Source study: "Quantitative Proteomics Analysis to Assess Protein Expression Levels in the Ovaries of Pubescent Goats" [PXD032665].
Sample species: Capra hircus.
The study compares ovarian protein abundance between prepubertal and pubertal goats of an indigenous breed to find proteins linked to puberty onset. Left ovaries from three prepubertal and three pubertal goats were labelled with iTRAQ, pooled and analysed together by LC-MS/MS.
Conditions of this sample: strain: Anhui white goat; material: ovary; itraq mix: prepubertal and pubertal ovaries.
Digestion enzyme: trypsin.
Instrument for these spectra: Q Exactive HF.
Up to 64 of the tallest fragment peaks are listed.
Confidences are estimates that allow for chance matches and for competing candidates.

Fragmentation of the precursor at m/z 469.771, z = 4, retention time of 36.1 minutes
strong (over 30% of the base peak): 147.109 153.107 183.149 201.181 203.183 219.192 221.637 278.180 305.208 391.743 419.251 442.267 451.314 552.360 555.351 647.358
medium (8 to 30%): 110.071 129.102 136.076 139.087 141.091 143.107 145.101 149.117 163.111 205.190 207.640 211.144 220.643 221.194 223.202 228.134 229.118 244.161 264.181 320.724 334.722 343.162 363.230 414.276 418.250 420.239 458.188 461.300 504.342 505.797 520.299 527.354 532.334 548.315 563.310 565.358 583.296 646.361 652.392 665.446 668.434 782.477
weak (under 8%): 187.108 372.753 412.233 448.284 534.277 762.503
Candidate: [+304.2054]-HLIGGLDDVSNK[+304.2054], probability 99%
Formula: C68[13C]14H138N22[15N]2O25
Monoisotopic mass: 1875.0675 Da
Bonds covered: 11 of 11
Observed mass: 1875.055 Da
Assignments: y1 451.31; y2 565.36; y3 652.39; b1 442.27; b1^2 221.64; b2 555.35; b2^2 278.18; b3 668.43; b3^2 334.72; b4^2 363.23; b5 782.48; b5^2 391.74; b6^2 448.28; b7^2 505.80; b8^2 563.31; b10-H2O^2 647.36; a1 414.28; a2 527.35; VS internal 187.11; IGG internal 228.13; LD internal 229.12; immonium H 110.07; tag ion 305.21